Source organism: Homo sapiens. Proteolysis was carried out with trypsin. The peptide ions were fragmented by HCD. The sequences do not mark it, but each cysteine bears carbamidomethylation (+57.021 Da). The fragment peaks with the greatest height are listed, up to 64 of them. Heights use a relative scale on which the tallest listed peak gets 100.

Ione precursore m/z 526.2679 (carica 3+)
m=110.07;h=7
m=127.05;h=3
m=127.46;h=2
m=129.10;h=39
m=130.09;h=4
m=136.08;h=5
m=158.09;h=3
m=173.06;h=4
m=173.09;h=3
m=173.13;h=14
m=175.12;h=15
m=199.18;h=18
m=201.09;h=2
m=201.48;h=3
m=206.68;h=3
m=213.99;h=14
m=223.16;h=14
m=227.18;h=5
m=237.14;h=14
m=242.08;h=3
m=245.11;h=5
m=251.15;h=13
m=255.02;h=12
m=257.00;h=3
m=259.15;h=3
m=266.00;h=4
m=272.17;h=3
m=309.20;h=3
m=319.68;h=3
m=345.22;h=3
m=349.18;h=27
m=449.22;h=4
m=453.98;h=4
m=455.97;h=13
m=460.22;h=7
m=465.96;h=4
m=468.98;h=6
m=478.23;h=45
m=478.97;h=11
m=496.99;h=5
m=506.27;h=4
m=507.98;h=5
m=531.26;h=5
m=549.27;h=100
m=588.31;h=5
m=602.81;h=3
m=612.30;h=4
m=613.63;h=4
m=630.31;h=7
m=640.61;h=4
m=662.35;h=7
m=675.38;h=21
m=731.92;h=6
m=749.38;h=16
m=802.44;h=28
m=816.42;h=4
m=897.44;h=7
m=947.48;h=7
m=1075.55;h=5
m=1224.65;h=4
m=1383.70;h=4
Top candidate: GDSLKEPTSIAESSR
Confidence in the match: near certain
Could also be: none
Calculated mass: 1575.7740 Da; Intensity explained: 45%; Bond coverage: 9 of 14; From protein: Palmitoyltransferase ZDHHC5 (ZDHHC5, Q9C0B5); Species: Homo sapiens; Neutral mass: 1575.782 Da
Assigned peaks:
m=110.07;h=7 unknown
m=127.05;h=3 unknown
m=127.46;h=2 unknown
m=129.10;h=39 unknown
m=130.09;h=4 unknown
m=136.08;h=5 unknown
m=158.09;h=3 y1-NH3
m=173.06;h=4 b2
m=173.09;h=3 internal AE-CO
m=173.13;h=14 unknown
m=175.12;h=15 y1
m=199.18;h=18 unknown
m=201.09;h=2 internal AE
m=201.48;h=3 unknown
m=206.68;h=3 unknown
m=213.99;h=14 unknown
m=223.16;h=14 unknown
m=227.18;h=5 unknown
m=237.14;h=14 unknown
m=242.08;h=3 b3-H2O
m=245.11;h=5 unknown
m=251.15;h=13 unknown
m=255.02;h=12 unknown
m=257.00;h=3 unknown
m=259.15;h=3 unknown
m=266.00;h=4 unknown
m=272.17;h=3 unknown
m=309.20;h=3 unknown
m=319.68;h=3 unknown
m=345.22;h=3 unknown
m=349.18;h=27 y3
m=449.22;h=4 b9-H2O(2+)
m=453.98;h=4 unknown
m=455.97;h=13 unknown
m=460.22;h=7 y4-H2O
m=465.96;h=4 unknown
m=468.98;h=6 unknown
m=478.23;h=45 y4
m=478.97;h=11 unknown
m=496.99;h=5 unknown
m=506.27;h=4 unknown
m=507.98;h=5 unknown
m=531.26;h=5 y5-H2O
m=549.27;h=100 y5
m=588.31;h=5 unknown
m=602.81;h=3 y11(2+)
m=612.30;h=4 b6-H2O
m=613.63;h=4 unknown
m=630.31;h=7 b6
m=640.61;h=4 unknown
m=662.35;h=7 y6
m=675.38;h=21 unknown
m=731.92;h=6 unknown
m=749.38;h=16 y7
m=802.44;h=28 unknown
m=816.42;h=4 unknown
m=897.44;h=7 b9-H2O
m=947.48;h=7 y9
m=1075.55;h=5 unknown
m=1224.65;h=4 unknown
m=1383.70;h=4 unknown